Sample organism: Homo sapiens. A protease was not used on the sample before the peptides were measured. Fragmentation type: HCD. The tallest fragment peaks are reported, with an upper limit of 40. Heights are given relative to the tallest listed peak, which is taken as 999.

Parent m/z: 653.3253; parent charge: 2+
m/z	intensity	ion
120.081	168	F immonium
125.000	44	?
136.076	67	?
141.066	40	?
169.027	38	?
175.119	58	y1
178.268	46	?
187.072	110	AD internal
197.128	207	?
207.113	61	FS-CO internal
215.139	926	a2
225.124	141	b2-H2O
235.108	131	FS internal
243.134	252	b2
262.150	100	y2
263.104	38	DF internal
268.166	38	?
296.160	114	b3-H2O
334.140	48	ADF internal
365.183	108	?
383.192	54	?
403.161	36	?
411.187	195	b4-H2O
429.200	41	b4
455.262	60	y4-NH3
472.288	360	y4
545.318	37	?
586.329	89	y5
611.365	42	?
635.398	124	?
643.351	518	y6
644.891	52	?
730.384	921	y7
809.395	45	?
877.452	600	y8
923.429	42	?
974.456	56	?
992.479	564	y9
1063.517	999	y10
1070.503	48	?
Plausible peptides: {"EIADFSGNPLSR": "99%"}
Theoretical neutral mass: 1304.6361 Da
Precursor error: -0.0 ppm
Backbone bonds with an ion: 9 of 11
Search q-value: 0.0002
Neutral mass: 1304.636 Da